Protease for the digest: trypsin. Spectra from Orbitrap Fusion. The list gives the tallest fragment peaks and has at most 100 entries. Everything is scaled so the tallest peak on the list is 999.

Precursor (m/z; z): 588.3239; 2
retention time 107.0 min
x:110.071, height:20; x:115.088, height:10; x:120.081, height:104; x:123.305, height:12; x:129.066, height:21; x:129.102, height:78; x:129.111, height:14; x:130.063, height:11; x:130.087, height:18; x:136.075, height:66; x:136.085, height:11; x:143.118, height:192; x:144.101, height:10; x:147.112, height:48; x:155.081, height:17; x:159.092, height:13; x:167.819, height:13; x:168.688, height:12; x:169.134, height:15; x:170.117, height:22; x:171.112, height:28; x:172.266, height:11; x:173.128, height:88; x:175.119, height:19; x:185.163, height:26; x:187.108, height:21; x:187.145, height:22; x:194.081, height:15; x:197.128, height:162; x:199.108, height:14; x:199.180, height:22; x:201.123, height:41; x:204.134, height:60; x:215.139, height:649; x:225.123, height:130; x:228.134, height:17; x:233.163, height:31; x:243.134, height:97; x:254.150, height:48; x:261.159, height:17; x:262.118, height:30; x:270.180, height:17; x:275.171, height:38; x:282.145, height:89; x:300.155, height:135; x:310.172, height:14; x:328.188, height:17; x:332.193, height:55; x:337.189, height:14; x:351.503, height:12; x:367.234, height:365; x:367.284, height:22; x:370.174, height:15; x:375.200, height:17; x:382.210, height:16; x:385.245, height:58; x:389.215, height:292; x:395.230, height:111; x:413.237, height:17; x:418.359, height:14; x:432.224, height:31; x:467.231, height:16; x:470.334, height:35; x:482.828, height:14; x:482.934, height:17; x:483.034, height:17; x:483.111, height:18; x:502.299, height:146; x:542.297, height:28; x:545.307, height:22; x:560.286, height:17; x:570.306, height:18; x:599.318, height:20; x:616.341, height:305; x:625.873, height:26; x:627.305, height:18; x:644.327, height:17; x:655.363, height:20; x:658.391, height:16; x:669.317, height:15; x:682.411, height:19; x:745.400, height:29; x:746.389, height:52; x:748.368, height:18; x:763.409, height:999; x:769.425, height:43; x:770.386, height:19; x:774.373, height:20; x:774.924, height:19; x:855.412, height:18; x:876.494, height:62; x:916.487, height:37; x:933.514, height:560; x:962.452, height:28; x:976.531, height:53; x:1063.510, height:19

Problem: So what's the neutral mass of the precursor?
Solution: (m/z − 1.00728) × 2 = 1174.633 Da.

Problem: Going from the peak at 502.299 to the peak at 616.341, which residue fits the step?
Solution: gap=114.042; residue=asparagine (N); residue mass=114.043

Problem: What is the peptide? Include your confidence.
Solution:
1. EIGIFNIGGAGK (99%)

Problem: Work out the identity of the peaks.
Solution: imm(F) (120.081); int GA (129.066); y1-H2O (129.102); y1-NH3 (130.087); int IG-CO (143.118); y1 (147.112); int IG (171.112); y2-NH3 (187.108); y2 (204.134); a2 (215.139); b2-H2O (225.123); int NI (228.134); int IF-CO (233.163); b2 (243.134); int IF (261.159); int FN (262.118); y3 (275.171); b3-H2O (282.145); b3 (300.155); y4 (332.193); int IFN (375.200); y8(2+) (382.210); a4 (385.245); y5 (389.215); b4-H2O (395.230); b4 (413.237); int GIFN (432.224); y6 (502.299); b5-H2O (542.297); y7-NH3 (599.318); y7 (616.341); y8-NH3 (746.389); y8 (763.409); b7-H2O (769.425); y9 (876.494); y10-NH3 (916.487); y10 (933.514)

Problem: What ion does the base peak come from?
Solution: The ion y8 gives the peak at m/z 763.409; it corresponds to the last 8 residues (FNIGGAGK), charge 1+.

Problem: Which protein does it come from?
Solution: 4-deoxy-L-threo-5-hexosulose-uronate ketol-isomerase (kduI, A0ABV1D8R8, Enterocloster hominis), residues 79 to 90.

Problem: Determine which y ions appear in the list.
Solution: y1, y2, y3, y4, y5, y6, y7, y8, y9 and y10.

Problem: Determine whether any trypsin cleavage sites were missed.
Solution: There are none.